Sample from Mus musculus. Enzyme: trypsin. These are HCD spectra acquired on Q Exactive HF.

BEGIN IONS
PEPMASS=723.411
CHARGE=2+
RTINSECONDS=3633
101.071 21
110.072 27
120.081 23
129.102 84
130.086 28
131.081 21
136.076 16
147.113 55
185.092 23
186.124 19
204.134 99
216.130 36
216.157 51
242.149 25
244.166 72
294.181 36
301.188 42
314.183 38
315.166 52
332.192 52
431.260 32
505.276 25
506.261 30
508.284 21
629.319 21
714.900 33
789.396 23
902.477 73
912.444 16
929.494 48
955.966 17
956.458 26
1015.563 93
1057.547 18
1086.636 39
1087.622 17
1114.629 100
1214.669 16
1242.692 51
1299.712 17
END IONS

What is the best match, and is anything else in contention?
ILDRCSTILVQGK (very strong)

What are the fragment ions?
1114.629 [b10] | 204.134 [y2] | 1015.563 [b9] | 129.102 [y1-H2O] | 902.477 [b8] | 147.113 [y1] | 315.166 [y3-NH3] | 332.192 [y3] | 1242.692 [b11] | 1086.636 [a10] | 314.183 [y3-H2O] | 714.900 [parent-NH3++] | 431.260 [y4] | 130.086 [y1-NH3] | 789.396 [b7] | 508.284 [b9++] | 101.071 [immonium Q] | 186.124 [y2-H2O] | 1299.712 [b12]